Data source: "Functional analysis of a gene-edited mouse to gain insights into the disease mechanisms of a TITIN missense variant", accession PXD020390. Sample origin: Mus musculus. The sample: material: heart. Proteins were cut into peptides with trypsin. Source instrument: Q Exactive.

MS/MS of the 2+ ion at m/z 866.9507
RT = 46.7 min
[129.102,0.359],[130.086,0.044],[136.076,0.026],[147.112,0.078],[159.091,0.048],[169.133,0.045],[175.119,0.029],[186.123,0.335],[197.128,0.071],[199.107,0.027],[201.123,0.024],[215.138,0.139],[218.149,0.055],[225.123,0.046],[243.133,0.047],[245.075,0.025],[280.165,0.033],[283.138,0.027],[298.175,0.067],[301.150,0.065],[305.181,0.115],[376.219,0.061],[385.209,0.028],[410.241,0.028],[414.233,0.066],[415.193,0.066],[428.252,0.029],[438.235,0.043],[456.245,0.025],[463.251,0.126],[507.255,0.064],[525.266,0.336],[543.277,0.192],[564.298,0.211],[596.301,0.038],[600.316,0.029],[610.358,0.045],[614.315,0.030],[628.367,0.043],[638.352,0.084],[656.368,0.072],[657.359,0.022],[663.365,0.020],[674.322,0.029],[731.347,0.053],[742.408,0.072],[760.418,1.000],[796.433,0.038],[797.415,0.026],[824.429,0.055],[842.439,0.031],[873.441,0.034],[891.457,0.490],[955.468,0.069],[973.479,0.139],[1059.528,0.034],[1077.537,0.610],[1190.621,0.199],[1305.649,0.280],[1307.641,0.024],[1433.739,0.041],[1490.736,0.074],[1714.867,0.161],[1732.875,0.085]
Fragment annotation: 147.112 [y1 +K], 218.149 [y2 +A], 305.181 [y3 +S], 376.219 [y4 +A], 463.251 [y5 +S], 564.298 [y6 +T], 663.365 [y7 +V], 760.418 [y8 +P], 891.457 [y9 +M], 1077.537 [y10 +W], 1190.621 [y11 +I], 1305.649 [y12 +D], 1433.739 [y13 +K], 243.133 [b2 +EL], 428.252 [b4 +GK], 543.277 [b5 +D], 842.439 [b7 +IW], 973.479 [b8 +M], 129.102 [y1-H2O], 130.086 [y1-NH3], 201.123 [y2-NH3], 742.408 [y8-H2O], 873.441 [y9-H2O], 1059.528 [y10-H2O], 225.123 [b2-H2O], 410.241 [b4-H2O], 525.266 [b5-H2O], 638.352 [b6-H2O], 824.429 [b7-H2O], 955.468 [b8-H2O], 215.138 [a2], 169.133 [int(PV-CO)], 186.123 [int(GK)], 197.128 [int(PV)], 280.165 [int(PVT-H2O)], 298.175 [int(PVT)], 301.150 [int(GKD)], 385.209 [int(PVTS)], 414.233 [int(LGKD)], 415.193 [int(DIW)], 456.245 [int(PVTSA)], 159.091 [immonium W]
Candidate: ELGKDIWMPVTSASAK, probability 99%
Elemental formula: C77H125N19O24S
Mass error: +0.2 ppm
Intensity explained: 85%
Bonds covered: 14 of 15
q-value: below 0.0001
Protein: Titin (Ttn, A2ASS6)
Organism: Mus musculus
Observed mass: 1731.887 Da
Stretches of unproven order: E1-L2